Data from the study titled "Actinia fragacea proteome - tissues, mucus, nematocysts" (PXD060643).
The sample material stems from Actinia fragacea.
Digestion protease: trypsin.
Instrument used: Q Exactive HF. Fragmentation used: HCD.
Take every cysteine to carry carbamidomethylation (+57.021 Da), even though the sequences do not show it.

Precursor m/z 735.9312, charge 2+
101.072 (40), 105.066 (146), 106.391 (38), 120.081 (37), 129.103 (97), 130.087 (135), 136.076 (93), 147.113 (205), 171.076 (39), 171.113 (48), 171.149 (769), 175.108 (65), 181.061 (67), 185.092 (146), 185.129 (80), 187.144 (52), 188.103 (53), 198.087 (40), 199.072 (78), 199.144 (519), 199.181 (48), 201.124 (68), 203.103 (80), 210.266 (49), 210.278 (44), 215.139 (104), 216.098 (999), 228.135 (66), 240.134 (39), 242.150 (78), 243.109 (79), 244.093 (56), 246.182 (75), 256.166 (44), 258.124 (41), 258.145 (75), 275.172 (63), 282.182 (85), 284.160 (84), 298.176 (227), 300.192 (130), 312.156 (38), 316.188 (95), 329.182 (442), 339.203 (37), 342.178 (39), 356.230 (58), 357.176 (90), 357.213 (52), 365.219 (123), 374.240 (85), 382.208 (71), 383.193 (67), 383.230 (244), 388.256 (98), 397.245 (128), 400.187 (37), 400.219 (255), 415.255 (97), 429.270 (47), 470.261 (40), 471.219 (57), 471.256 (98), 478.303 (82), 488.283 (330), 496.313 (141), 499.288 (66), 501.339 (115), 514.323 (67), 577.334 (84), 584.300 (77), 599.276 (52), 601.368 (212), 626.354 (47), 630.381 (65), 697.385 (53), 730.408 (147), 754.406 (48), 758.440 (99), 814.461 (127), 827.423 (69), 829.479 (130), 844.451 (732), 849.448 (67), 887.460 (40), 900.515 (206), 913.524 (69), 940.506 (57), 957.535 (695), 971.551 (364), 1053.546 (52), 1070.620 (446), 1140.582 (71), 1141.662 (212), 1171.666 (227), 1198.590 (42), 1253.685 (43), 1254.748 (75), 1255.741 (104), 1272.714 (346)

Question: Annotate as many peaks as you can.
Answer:
| m/z | ion |
|---|---|
| 101.072 | immonium Q |
| 129.103 | y1-H2O |
| 130.087 | y1-NH3 |
| 147.113 | y1 |
| 171.149 | a2 |
| 175.108 | internal-TT-CO |
| 185.092 | internal-TT-H2O |
| 187.144 | internal-TL-CO |
| 199.144 | b2 |
| 201.124 | internal-VT |
| 203.103 | internal-TT |
| 215.139 | internal-TL |
| 216.098 | internal-NE-CO |
| 228.135 | internal-IN |
| 243.109 | internal-NQ |
| 244.093 | internal-NE |
| 246.182 | y2 |
| 282.182 | b3-H2O |
| 298.176 | internal-TTL-H2O |
| 300.192 | b3 |
| 316.188 | internal-TTL |
| 342.178 | internal-NQV |
| 356.230 | y3-H2O |
| 357.176 | internal-INE |
| 357.213 | y3-NH3 |
| 374.240 | y3 |
| 383.230 | b4-H2O |
| 415.255 | internal-VTTL |
| 429.270 | internal-TTLI |
| 470.261 | internal-LINE |
| 471.219 | internal-NELN |
| 471.256 | y4-NH3 |
| 488.283 | y4 |
| 496.313 | b5-H2O |
| 514.323 | b5 |
| 577.334 | y10-H2O 2+ |
| 601.368 | y5 |
| 730.408 | y6 |
| 827.423 | y7-NH3 |
| 844.451 | y7 |
| 940.506 | y8-NH3 |
| 957.535 | y8 |
| 1070.620 | y9 |
| 1171.666 | y10 |
| 1272.714 | y11 |

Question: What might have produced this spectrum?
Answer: VVTTLINELNQVK, 99%

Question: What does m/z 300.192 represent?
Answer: At m/z 300.192: b3, corresponding to the first 3 residues (VVT), charge 1+.